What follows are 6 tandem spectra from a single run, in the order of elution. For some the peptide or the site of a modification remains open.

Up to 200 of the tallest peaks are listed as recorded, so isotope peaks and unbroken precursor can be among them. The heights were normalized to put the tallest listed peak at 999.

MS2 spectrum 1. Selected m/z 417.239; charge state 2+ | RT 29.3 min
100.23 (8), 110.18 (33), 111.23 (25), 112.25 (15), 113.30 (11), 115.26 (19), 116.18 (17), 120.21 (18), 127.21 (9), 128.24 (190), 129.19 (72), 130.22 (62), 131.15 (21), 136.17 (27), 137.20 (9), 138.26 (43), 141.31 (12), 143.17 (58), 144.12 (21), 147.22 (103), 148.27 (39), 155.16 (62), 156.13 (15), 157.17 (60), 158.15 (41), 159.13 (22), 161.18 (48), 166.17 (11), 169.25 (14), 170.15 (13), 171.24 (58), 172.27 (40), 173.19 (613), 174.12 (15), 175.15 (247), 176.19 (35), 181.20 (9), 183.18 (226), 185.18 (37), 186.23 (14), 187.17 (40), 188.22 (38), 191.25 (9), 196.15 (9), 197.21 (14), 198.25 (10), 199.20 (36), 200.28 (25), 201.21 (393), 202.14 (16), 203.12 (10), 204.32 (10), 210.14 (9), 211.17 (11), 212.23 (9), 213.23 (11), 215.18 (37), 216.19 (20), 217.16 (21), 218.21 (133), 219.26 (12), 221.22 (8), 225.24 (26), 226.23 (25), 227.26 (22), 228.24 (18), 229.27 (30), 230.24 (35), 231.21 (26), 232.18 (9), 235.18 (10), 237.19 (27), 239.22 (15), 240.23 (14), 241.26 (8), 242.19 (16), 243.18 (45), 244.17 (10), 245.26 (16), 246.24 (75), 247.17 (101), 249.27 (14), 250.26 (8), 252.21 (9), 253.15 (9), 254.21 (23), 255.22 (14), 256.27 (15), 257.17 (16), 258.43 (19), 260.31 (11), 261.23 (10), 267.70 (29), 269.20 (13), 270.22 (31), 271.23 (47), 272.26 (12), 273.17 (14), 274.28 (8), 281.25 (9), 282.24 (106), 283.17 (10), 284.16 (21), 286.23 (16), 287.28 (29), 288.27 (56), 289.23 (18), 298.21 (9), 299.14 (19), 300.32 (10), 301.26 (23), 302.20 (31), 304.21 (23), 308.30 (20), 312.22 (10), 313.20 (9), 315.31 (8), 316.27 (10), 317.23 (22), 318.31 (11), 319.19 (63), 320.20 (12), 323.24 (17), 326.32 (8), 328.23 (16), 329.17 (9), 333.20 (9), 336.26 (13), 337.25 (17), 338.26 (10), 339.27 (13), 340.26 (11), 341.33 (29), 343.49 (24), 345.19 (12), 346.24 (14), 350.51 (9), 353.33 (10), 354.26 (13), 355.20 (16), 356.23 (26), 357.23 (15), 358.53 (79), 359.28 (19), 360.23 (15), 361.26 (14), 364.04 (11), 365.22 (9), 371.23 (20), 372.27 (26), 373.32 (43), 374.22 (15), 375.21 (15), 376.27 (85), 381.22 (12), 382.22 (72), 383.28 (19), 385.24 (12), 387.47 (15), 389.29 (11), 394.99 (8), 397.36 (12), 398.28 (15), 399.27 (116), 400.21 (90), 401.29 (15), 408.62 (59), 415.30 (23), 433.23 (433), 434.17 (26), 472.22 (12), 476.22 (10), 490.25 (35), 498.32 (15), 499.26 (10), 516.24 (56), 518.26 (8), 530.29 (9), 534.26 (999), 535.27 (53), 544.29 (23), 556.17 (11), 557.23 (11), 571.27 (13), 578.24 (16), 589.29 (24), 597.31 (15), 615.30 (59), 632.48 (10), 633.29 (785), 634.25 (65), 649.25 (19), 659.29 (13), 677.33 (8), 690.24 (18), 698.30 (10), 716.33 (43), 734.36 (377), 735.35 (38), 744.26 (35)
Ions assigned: 147.22 y1 +K | 433.23 y4 +TKG | 633.29 y6 +AE | 734.36 y7 +T | 201.21 b2 +VT | 544.29 y5-H2O | 615.30 y6-H2O | 716.33 y7-H2O | 183.18 b2-H2O | 254.21 b3-H2O | 173.19 a2 | 434.17 y4 M+1 | 634.25 y6 M+1 | 735.35 y7 M+1
Peptide: VTAETKGK, outside chance, 35%; else none of these, favoured, 65%

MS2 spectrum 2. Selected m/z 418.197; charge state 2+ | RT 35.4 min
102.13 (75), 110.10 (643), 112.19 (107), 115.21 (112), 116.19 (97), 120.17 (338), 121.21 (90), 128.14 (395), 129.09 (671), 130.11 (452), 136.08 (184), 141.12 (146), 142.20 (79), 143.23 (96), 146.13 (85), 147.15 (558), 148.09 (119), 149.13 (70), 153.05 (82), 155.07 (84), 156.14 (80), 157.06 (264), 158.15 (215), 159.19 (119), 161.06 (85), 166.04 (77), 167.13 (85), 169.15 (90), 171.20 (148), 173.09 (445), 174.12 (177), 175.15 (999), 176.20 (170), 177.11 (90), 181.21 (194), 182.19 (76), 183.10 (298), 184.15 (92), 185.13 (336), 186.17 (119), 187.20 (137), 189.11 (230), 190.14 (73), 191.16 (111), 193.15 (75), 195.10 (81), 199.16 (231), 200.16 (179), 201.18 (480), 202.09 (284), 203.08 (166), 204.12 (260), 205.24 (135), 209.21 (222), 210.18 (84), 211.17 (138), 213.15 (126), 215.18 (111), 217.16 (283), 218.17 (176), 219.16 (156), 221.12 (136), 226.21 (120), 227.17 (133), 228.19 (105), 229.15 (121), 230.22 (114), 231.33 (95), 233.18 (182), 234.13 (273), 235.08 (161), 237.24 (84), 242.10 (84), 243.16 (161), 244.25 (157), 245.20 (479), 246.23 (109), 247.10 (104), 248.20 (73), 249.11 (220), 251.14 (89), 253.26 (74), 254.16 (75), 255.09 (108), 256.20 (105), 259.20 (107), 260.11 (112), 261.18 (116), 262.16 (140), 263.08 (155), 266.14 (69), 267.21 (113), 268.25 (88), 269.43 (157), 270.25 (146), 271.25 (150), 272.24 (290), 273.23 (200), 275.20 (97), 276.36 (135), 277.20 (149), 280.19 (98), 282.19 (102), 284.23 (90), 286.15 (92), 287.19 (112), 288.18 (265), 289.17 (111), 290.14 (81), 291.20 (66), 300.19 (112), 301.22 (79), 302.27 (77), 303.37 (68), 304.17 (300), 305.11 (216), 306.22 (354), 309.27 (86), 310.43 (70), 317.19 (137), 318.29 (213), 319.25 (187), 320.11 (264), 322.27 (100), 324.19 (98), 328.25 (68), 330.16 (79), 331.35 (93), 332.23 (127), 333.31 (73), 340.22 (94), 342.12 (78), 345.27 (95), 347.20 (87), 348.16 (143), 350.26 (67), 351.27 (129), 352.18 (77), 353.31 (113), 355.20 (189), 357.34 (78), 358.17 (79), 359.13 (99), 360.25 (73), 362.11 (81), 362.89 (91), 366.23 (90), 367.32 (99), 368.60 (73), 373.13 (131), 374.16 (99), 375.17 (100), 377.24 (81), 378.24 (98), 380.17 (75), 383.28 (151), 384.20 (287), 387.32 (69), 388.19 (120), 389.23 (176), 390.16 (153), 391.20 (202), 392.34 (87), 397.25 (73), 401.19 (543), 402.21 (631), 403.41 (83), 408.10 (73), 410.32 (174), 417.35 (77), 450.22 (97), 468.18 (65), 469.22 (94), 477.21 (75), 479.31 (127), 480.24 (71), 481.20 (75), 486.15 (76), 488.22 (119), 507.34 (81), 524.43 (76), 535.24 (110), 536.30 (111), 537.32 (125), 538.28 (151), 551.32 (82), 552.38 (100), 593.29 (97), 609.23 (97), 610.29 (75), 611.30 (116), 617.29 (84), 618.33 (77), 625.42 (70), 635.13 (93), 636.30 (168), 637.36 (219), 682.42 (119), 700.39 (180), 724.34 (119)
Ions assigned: no assignments
Peptide: unknown

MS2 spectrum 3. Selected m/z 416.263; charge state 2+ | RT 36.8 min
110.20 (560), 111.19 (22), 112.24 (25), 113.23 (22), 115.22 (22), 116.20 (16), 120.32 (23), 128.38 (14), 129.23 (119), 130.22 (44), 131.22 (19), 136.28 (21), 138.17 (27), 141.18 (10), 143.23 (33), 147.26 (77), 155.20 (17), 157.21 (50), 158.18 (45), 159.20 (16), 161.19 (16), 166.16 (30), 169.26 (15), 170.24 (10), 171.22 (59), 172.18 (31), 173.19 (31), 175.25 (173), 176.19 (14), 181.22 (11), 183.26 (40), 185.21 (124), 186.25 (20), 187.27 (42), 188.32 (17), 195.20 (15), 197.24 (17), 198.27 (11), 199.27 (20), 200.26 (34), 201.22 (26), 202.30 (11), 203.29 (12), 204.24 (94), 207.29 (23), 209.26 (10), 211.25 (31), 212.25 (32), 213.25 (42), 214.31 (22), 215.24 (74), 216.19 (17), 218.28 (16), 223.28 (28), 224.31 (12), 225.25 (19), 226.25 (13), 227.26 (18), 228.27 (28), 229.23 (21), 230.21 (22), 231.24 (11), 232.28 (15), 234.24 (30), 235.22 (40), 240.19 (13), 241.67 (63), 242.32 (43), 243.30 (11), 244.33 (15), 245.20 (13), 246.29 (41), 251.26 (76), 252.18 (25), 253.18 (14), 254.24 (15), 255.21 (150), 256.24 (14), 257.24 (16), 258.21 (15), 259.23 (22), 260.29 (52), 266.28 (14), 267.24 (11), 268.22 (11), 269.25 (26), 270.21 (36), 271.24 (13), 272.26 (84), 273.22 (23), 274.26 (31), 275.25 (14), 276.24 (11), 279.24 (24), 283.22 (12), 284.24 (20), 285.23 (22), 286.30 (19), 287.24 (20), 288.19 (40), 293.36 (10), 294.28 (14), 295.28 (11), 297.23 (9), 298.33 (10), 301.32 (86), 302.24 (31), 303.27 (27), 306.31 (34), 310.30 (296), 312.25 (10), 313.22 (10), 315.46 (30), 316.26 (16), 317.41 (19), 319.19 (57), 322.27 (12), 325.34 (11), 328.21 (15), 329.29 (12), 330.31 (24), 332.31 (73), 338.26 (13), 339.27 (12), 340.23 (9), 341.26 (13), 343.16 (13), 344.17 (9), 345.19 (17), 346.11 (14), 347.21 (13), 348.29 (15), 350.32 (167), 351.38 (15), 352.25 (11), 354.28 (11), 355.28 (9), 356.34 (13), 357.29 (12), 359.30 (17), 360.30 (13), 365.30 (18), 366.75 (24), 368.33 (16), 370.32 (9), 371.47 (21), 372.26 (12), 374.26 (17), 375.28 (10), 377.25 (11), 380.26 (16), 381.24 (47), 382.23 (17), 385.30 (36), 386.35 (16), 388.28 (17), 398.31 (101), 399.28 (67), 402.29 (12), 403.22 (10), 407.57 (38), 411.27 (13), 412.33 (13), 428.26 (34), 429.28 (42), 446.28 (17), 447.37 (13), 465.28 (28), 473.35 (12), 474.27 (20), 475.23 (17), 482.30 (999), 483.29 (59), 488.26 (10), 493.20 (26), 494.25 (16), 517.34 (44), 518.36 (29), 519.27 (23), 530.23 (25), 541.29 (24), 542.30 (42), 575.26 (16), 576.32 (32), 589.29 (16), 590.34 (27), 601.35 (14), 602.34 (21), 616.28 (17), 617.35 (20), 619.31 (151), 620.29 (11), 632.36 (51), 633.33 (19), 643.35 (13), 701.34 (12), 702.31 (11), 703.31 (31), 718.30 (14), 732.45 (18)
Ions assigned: 175.25 y1 +R | 272.26 y2 +P | 385.30 y3 +L | 482.30 y4 +P | 619.31 y5 +H | 310.30 y5++ | 213.25 b2 +VL | 350.32 b3 +H | 255.21 y2-NH3 | 332.31 b3-H2O | 185.21 a2 | 110.20 immonium H | 351.38 b3 M+1 | 483.29 y4 M+1 | 620.29 y5 M+1
Peptide: VLHPLPR, probable, 95%
Calculated monoisotopic mass: 830.5127 Da

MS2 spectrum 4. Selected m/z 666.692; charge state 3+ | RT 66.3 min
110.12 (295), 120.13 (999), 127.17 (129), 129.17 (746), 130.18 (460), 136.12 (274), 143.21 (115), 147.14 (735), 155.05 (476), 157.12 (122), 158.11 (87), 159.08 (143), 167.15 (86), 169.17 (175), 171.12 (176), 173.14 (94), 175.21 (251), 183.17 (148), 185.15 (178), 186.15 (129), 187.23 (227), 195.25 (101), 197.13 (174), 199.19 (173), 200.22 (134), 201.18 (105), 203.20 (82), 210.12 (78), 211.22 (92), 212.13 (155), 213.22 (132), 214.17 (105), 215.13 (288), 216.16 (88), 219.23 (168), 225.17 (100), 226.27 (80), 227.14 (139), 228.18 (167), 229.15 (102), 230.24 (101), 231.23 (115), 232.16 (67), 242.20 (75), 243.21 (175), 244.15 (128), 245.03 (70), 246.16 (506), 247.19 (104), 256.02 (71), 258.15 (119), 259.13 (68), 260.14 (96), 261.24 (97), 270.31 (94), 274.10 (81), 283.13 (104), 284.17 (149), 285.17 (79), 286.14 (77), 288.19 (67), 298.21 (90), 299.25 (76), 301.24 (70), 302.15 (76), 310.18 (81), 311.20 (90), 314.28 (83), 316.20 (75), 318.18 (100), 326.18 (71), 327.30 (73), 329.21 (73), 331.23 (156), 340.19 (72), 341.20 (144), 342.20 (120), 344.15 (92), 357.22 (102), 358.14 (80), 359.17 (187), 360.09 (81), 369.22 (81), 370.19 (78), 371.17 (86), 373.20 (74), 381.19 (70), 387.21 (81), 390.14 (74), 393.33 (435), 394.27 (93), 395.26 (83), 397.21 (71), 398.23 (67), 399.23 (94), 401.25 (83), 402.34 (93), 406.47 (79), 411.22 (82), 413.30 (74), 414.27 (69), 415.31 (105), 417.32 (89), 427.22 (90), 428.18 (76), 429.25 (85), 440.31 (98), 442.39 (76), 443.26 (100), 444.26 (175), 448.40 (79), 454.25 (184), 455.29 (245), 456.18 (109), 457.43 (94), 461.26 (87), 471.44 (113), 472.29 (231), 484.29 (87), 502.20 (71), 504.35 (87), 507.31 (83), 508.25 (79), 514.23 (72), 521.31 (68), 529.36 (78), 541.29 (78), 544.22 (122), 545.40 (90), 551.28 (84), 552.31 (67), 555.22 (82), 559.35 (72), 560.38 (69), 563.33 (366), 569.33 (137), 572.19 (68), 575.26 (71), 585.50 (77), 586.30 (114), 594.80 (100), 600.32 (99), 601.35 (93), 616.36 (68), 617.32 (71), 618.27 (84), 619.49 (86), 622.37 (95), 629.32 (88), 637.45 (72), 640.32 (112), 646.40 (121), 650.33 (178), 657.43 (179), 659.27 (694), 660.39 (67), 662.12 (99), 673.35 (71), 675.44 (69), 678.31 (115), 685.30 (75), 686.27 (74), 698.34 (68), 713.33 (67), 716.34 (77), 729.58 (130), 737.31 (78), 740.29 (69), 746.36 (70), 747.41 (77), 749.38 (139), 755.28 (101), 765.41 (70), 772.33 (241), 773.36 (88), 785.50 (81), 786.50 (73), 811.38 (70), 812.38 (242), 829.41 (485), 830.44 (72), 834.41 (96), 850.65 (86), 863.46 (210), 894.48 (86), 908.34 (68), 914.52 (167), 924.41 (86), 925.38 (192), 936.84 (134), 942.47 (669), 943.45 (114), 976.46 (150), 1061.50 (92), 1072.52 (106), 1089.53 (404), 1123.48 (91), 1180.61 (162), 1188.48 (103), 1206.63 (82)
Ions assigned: no assignments
Peptide: no reliable match

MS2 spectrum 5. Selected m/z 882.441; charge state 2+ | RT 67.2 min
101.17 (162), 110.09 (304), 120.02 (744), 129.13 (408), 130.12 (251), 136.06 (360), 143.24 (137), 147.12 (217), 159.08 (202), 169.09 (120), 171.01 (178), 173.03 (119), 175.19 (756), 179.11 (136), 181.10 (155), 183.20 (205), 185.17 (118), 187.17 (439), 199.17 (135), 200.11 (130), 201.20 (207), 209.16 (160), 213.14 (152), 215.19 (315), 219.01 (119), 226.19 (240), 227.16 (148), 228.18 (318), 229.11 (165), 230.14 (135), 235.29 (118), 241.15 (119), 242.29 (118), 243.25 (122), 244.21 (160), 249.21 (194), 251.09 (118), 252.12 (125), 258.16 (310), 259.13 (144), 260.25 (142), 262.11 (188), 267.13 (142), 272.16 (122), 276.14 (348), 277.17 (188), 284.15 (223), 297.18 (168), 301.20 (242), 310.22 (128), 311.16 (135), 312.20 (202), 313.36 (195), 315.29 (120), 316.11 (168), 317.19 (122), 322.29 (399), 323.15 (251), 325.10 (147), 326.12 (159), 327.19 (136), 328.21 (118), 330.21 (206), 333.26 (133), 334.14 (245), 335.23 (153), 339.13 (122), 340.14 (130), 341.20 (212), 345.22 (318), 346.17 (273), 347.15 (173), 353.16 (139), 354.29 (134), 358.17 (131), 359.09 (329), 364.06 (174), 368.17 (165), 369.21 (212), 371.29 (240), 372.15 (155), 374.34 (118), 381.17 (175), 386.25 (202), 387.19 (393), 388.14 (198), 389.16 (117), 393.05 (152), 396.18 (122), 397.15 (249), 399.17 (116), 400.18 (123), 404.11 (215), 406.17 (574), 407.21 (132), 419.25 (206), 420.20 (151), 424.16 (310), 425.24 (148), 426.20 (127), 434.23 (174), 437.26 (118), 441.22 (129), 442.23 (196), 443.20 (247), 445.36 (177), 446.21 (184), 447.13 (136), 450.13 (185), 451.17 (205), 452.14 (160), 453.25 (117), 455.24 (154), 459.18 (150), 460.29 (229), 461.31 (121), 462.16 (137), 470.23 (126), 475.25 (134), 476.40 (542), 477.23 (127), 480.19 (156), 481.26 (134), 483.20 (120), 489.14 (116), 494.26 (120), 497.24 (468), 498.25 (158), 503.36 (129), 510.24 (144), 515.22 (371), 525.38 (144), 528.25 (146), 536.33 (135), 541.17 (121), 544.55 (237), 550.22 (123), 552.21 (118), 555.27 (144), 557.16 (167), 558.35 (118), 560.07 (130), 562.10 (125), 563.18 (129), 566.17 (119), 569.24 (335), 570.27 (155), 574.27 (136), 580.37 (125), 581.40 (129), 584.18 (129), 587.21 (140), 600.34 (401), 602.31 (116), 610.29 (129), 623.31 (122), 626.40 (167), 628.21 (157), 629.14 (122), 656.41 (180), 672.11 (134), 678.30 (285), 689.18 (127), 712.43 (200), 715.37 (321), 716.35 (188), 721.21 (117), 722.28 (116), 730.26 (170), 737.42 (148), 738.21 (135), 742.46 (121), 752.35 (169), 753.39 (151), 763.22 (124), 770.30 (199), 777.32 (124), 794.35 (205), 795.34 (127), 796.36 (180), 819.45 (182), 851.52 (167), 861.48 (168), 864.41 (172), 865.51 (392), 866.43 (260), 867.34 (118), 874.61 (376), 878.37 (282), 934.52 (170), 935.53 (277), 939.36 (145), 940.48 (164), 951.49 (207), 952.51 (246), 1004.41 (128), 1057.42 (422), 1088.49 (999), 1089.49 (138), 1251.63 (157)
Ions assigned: no assignments
Peptide: no confident match

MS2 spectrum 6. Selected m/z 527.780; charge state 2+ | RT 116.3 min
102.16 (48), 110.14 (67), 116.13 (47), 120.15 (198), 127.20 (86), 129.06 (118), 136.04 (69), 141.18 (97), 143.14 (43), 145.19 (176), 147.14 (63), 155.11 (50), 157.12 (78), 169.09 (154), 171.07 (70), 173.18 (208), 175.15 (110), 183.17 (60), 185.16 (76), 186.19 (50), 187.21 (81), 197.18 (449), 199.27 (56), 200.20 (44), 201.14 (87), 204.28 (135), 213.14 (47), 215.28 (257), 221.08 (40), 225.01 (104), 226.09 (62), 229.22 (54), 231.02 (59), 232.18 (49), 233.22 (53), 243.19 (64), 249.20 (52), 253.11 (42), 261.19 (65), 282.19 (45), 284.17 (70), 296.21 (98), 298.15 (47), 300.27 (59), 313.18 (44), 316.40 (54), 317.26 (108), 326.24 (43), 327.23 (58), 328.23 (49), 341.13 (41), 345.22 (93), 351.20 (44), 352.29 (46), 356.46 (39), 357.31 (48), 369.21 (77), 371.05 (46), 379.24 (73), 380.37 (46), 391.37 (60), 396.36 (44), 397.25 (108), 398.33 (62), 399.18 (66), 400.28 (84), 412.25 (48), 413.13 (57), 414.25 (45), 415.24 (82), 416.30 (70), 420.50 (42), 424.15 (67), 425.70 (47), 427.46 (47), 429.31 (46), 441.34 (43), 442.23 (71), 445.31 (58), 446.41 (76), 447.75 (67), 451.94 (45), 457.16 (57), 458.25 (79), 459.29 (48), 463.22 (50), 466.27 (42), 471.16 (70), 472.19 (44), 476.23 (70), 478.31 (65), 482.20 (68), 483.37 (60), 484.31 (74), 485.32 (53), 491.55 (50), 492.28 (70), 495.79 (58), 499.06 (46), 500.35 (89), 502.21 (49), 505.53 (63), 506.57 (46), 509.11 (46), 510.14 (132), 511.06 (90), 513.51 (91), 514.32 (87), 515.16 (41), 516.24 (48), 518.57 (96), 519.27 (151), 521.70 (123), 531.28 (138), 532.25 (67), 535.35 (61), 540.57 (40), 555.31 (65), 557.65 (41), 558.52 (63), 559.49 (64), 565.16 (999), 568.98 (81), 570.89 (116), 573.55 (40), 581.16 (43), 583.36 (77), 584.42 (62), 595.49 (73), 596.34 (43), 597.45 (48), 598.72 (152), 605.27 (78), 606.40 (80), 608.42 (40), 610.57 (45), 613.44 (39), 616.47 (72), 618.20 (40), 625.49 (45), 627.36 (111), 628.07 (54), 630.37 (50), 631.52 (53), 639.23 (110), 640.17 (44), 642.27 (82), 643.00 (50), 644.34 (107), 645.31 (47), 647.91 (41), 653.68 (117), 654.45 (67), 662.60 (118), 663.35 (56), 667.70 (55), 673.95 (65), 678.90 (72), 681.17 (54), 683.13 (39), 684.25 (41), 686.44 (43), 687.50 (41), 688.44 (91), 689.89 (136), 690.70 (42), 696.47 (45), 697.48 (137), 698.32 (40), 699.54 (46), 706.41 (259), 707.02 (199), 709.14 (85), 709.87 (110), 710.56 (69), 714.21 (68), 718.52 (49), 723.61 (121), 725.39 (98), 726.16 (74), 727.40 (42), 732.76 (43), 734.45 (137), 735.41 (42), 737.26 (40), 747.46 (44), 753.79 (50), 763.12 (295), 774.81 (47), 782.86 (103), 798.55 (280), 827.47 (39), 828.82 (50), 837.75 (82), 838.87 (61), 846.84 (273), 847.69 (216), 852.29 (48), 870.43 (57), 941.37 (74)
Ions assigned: no assignments
Peptide: no confident match

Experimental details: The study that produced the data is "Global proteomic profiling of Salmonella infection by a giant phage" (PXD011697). The sample comes from Salmonella phage SPN3US. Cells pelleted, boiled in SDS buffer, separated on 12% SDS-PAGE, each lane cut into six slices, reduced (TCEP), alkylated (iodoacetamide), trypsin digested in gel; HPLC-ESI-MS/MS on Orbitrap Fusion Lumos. Proteins were digested with trypsin. Instrument for these spectra: Orbitrap Fusion Lumos. Fragment tolerance: 0.5 m/z.